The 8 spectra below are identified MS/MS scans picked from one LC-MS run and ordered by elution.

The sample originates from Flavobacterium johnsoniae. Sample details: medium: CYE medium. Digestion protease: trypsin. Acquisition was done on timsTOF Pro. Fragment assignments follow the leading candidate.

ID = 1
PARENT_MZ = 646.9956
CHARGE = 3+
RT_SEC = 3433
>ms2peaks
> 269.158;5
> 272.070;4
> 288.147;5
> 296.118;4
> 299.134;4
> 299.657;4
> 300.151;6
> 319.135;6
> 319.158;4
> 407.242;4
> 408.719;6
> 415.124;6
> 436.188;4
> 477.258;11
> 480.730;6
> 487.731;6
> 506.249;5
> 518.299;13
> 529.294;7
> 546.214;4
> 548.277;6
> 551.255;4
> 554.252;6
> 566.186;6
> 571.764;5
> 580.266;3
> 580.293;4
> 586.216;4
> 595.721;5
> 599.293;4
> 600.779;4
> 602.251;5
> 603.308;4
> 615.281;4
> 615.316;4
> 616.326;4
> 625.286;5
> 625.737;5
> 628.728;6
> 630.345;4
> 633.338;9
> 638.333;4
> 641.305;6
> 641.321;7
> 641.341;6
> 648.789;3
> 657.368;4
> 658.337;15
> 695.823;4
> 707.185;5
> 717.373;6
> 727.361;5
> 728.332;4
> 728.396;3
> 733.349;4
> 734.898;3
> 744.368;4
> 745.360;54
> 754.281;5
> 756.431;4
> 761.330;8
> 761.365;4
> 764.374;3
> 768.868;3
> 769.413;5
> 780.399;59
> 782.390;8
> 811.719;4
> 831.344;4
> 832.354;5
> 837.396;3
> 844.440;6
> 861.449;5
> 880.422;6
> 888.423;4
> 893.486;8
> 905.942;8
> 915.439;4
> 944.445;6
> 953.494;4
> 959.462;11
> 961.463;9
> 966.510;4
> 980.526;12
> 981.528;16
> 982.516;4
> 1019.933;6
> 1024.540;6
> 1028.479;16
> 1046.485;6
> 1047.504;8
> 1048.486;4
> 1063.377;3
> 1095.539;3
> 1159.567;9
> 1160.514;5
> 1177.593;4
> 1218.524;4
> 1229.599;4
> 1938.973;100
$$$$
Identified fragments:
  288.147 b2
  518.299 y4
  529.294 b4
  548.277 y9 2+
  580.293 b10 2+
  615.316 y5-H2O
  633.338 y5
  641.305 b5-NH3
  641.321 y11 2+
  658.337 b5
  717.373 a6
  727.361 b6-H2O
  728.332 b6-NH3
  745.360 b6
  761.365 y13-NH3 2+
  780.399 y6
  844.440 b7
  888.423 b15-NH3 2+
  893.486 y7
  959.462 b8
  980.526 y8
  1028.479 b9-H2O
  1046.485 b9
  1095.539 y9
  1159.567 b10
  1177.593 y10-NH3
  1938.973 precursor
Likeliest peptide: RMLQESVDSLFDNTRK
Confidence: 99%

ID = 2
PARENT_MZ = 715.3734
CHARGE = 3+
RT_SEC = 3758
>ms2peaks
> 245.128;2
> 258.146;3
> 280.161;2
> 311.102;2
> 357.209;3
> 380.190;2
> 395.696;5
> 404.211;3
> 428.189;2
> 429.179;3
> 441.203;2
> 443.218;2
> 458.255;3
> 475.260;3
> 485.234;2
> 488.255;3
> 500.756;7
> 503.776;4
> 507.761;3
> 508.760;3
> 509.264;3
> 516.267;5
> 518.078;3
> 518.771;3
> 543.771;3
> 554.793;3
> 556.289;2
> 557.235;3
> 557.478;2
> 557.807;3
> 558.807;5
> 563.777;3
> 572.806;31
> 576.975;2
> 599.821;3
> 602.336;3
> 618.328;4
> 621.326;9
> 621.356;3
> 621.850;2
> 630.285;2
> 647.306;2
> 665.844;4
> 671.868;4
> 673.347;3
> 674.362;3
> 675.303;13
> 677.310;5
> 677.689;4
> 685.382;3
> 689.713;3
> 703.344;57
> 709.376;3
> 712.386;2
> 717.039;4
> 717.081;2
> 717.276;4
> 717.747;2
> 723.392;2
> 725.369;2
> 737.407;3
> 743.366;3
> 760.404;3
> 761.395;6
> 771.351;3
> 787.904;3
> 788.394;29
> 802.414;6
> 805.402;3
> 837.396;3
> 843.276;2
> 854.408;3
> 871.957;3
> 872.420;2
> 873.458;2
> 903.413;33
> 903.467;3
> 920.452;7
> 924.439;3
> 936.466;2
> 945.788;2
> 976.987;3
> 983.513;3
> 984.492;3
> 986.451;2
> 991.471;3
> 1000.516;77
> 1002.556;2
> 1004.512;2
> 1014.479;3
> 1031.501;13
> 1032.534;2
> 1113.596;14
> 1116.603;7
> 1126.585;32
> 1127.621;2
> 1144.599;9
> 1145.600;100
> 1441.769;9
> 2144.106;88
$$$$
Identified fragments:
  258.146 y2-H2O
  404.211 y3
  475.260 y4
  488.255 int. MLDK
  500.756 y9 2+
  516.267 b8 2+
  572.806 b9 2+
  621.326 b10 2+
  621.356 y11 2+
  675.303 b5
  703.344 y6
  709.376 precursor-H2O 3+
  712.386 b12-H2O 2+
  761.395 b13-NH3 2+
  771.351 b6-NH3
  788.394 b6
  802.414 y7
  903.413 b7
  903.467 y8
  1000.516 y9
  1014.479 b8-NH3
  1031.501 b8
  1113.596 y10
  1116.603 a9
  1126.585 b9-H2O
  1144.599 b9
  1441.769 b12
  2144.106 precursor
Likeliest peptide: RC(cam)NLMLDKIPTVPMAQEK
Confidence: 99%

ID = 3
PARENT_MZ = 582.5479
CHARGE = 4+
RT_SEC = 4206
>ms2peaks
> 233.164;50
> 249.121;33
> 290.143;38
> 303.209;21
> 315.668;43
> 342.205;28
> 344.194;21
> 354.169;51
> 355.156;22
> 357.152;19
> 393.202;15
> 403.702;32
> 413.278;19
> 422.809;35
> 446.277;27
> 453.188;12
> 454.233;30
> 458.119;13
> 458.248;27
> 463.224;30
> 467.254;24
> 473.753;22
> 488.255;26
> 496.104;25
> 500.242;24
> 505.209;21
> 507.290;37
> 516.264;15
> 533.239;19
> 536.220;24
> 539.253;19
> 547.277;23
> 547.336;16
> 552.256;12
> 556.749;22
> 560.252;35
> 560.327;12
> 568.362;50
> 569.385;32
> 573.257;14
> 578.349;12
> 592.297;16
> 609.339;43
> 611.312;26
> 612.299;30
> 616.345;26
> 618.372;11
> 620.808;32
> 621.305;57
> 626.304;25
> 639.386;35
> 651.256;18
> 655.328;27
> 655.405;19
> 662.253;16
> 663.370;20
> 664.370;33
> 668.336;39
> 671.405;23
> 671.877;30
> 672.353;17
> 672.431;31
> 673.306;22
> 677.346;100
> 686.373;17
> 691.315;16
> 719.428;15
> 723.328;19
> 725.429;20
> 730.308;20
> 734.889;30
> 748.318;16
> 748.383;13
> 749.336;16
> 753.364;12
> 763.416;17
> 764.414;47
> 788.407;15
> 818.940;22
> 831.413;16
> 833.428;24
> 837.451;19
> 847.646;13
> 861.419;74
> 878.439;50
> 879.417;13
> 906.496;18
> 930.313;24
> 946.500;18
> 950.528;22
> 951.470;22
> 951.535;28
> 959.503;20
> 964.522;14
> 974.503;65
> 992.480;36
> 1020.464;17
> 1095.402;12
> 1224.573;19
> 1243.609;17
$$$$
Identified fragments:
  303.209 y2
  344.194 int. KNT
  516.264 int. DMIR
  547.277 y9 2+
  547.336 y4
  612.299 y10-NH3 2+
  620.808 y10 2+
  668.336 y11-H2O 2+
  673.306 b6-H2O
  677.346 y11 2+
  691.315 b6
  730.308 b7-H2O
  748.318 b7
  763.416 y6
  818.940 y14 2+
  833.428 b15 2+
  861.419 b8
  878.439 y7
  946.500 a9
  974.503 b9
  992.480 y8
Likeliest peptide: MDKNTTGLLLFTNDTDMIRK
Confidence: 99%

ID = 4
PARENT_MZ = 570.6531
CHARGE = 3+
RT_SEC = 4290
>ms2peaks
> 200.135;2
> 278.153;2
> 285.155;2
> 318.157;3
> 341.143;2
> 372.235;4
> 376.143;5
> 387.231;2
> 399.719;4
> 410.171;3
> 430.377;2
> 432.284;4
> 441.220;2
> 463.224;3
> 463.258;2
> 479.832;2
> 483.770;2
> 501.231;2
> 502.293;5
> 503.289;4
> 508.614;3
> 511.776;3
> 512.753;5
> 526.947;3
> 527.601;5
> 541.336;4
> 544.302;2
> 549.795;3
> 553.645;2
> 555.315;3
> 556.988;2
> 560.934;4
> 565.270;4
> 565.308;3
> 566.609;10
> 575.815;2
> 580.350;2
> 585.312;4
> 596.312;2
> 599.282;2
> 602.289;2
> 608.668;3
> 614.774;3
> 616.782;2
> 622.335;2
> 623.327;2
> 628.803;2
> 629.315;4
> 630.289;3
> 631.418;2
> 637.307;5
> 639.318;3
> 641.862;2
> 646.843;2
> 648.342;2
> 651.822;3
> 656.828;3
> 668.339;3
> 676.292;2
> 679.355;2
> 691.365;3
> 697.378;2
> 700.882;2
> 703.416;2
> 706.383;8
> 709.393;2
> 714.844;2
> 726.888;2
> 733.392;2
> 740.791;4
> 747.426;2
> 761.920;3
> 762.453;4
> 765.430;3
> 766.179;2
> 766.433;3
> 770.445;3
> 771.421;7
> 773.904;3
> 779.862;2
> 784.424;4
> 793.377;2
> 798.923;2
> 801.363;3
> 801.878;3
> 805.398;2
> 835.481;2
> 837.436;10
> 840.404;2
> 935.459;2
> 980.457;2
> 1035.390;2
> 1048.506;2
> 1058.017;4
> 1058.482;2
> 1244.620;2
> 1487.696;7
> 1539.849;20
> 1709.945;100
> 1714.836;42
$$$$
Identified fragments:
  432.284 y4
  511.776 y9 2+
  541.336 b5
  544.302 y5-NH3
  585.312 y10 2+
  641.862 y11 2+
  691.365 y6-NH3
  697.378 y12-H2O 2+
  706.383 y12 2+
  761.920 y13-NH3 2+
  773.904 b14-NH3 2+
  837.436 y7
  1539.849 y13
  1709.945 precursor
Likeliest peptide: GLKEIFGKEFETIAK
Confidence: 90%

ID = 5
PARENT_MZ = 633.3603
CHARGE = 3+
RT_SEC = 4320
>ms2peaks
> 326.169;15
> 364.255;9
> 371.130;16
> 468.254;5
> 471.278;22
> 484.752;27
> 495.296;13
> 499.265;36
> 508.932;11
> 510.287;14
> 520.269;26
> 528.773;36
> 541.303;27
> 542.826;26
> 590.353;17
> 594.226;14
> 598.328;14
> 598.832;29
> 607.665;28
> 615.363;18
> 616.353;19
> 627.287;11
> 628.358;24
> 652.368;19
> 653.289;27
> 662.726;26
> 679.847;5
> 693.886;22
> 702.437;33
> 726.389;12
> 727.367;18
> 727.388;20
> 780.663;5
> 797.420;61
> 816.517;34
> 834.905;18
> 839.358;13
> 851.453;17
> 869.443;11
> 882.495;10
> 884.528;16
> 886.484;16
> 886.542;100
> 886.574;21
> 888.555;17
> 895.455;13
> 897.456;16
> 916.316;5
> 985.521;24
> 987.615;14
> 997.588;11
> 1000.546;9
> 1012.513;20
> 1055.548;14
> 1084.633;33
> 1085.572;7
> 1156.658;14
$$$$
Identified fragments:
  471.278 y4-NH3
  499.265 b4
  542.826 y10-NH3 2+
  598.328 b5
  598.832 b11 2+
  702.437 y6
  726.389 b6
  797.420 b7
  886.574 y8
  987.615 y9
  1012.513 b9
  1084.633 y10-NH3
Likeliest peptide: RQVDVQANTAILTELVK
Confidence: 90%

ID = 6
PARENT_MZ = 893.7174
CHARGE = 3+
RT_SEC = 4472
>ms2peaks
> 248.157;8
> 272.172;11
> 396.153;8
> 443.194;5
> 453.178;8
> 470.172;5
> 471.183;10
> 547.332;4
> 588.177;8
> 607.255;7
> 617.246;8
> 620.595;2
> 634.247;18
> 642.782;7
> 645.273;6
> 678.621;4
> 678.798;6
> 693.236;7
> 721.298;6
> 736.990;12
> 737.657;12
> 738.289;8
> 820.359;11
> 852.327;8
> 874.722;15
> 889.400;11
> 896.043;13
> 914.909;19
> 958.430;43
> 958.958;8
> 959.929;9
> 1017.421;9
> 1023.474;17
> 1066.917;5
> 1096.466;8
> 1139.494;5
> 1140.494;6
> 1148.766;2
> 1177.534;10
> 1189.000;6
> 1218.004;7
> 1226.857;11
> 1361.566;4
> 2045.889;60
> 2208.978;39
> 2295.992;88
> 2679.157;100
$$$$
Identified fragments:
  248.157 y2
  443.194 a4
  453.178 b4-H2O
  471.183 b4
  547.332 y4
  634.247 b5
  820.359 y20 3+
  852.327 b7
  1023.474 y17 2+
  1066.917 b18 2+
  1096.466 y18-NH3 2+
  1139.494 y19-H2O 2+
  2045.889 y17
  2208.978 y18
  2295.992 y19
  2679.157 precursor
Likeliest peptide: GYYSYMSDNEDGNRDFAFWITK
Confidence: 90%

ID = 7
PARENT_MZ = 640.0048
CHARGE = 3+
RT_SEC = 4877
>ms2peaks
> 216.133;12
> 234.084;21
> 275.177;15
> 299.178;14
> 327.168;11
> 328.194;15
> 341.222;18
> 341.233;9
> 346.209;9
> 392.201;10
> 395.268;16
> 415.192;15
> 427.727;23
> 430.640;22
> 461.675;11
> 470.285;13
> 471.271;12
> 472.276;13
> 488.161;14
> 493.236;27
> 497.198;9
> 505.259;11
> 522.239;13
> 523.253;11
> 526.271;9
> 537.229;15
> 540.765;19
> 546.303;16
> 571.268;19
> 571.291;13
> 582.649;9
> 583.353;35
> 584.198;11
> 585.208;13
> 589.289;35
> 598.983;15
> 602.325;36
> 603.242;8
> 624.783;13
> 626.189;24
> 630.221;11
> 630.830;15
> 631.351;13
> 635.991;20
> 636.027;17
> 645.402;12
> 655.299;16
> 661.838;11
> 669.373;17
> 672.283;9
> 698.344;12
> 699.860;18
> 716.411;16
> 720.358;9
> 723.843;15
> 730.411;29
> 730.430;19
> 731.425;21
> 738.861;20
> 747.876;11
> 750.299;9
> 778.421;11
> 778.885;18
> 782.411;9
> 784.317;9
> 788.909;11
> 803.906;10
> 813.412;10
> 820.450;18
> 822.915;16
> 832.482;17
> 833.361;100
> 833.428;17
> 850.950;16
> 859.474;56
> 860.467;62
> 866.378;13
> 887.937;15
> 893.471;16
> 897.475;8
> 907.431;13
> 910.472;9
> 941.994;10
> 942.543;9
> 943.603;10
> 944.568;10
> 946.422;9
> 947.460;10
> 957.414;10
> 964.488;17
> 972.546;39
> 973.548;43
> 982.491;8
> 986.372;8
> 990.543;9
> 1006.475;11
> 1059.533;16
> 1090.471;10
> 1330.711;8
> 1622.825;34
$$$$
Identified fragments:
  275.177 y3
  341.233 b3
  346.209 y4
  488.161 int. DENE
  571.291 y6-H2O
  583.353 b5
  589.289 y6
  730.430 b6
  813.412 b14-H2O 2+
  833.361 y8
  859.474 b7
  972.546 b8
  973.548 b8 isotope
  1059.533 y10
Likeliest peptide: RALELFELIDENEAAGK
Confidence: 99%

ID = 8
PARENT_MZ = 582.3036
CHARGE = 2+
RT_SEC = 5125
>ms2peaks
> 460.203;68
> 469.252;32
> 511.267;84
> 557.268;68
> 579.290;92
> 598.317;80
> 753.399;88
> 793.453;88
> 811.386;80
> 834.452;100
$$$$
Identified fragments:
  469.252 y3
  753.399 y6
Likeliest peptide: (pyro)-QIWGINFFR
Confidence: 90%